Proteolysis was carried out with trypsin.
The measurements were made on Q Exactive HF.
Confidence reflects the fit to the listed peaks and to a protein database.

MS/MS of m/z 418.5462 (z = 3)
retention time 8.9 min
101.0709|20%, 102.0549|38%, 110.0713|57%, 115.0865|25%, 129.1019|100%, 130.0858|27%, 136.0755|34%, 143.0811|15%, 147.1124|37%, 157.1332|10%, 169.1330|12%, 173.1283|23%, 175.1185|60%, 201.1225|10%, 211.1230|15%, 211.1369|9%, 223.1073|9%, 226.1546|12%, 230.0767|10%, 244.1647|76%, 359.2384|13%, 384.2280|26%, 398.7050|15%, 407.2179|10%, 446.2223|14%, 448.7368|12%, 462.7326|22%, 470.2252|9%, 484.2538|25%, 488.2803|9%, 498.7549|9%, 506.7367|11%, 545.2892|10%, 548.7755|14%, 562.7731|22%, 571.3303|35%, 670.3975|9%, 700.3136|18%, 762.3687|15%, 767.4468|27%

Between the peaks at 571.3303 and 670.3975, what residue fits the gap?
Taking the difference yields 99.0672, in agreement with valine (V), residue mass 99.0684.

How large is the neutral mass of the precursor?
The calculation (m/z − 1.00728) × 3 returns 1252.617 Da.

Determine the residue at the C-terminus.
Arginine, i.e. R.

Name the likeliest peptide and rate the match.
#1 AADNDPVGPNKR - 99%

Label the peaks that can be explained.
{"175.1185": "y1", "571.3303": "y5", "670.3975": "y6", "767.4468": "y7", "384.2280": "y7^2", "143.0811": "b2", "115.0865": "a2"}

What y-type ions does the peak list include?
y1, y5, y6 and y7.

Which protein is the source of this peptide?
Protocadherin-like protein (LOC116305706, A0A6P8J133, Actinia tenebrosa), residues 378 to 389.

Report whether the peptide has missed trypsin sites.
Yes, 1; the enzyme did not cut after K11.